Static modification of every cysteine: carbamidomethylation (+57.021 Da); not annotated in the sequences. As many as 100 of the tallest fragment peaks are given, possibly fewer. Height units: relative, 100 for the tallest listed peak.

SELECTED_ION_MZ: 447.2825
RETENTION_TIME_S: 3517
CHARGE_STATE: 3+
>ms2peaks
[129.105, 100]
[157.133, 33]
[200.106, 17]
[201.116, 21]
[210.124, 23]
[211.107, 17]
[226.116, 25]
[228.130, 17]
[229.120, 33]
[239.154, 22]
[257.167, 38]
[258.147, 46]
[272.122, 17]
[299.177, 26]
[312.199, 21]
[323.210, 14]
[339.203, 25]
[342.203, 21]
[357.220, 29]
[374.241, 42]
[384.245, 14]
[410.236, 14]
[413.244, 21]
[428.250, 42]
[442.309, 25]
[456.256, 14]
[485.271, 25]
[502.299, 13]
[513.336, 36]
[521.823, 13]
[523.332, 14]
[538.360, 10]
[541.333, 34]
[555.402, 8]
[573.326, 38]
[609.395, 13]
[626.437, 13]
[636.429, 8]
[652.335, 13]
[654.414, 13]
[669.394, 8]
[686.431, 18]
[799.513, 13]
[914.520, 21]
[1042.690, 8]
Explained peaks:
y3+	374.241
y4+	502.299
y5+	573.326
y6+	686.431
y7+	799.513
y8+	914.520
y9++	521.823
b5+	541.333
b6+	654.414
y2-NH3+	258.147
y3-NH3+	357.220
y4-NH3+	485.271
y6-NH3+	669.394
b5-H2O+	523.332
a2+	157.133
internal-DLL	342.203
internal-DLLA	413.244
internal-AIKD	428.250
Proposed sequence: IAIKDLLAQVQK
Confidence: 0.99
Competing matches: none found
PTMs: none | Monoisotopic mass: 1338.8235 Da | Error: +1.6 ppm | Bond coverage: 7 of 11 | Organism: Mus musculus | Measured neutral mass: 1338.826 Da

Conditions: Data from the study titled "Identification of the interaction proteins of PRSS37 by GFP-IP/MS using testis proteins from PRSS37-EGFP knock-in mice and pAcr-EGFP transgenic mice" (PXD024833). The origin of the sample is Mus musculus. Recorded for this sample: material: testis; genotype: PRSS37-EGFP knock-in heterozygous; extract: anti-GFP immunoprecipitation. Digestion was done with trypsin. The peptides were measured on TripleTOF 5600.